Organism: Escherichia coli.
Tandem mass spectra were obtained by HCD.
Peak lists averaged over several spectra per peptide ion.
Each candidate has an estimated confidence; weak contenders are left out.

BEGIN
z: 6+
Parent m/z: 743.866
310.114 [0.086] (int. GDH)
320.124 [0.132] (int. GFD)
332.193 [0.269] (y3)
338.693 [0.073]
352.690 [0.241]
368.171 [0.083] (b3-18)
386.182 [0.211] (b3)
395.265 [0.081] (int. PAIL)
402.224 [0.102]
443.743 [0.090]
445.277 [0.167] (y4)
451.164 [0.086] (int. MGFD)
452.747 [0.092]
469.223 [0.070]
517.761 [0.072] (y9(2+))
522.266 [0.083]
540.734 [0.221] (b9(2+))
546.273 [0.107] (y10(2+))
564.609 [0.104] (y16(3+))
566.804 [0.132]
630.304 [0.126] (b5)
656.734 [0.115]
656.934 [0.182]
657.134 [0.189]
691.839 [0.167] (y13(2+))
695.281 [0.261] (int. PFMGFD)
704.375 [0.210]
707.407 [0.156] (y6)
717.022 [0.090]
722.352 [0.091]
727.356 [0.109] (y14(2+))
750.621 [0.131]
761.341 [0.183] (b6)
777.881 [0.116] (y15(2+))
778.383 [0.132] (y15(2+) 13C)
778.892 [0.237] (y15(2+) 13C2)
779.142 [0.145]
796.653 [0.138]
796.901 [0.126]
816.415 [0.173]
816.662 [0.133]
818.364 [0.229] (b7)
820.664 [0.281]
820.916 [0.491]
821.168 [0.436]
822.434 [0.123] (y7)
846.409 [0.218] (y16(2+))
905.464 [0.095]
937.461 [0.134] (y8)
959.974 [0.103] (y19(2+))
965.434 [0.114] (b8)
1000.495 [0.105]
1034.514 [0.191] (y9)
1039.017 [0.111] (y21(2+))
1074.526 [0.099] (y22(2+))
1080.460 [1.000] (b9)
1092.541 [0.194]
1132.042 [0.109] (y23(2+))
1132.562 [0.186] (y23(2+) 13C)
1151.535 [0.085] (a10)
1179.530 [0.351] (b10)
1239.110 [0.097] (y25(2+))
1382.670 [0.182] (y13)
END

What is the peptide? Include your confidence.
FTHPFMGFDVPAILGDHVTLDAGTGAVHTAPGHGPDDYVIGQK (prob. 99%)

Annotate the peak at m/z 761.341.
The identity of the m/z 761.341 peak is b6: the first 6 residues (FTHPFM), charge 1+.

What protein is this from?
Isoleucine--tRNA ligase (ileS, P00956), residues 306 to 348.

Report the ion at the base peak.
Peak at m/z 1080.460, assigned b9: the first 9 residues (FTHPFMGFD), charge 1+.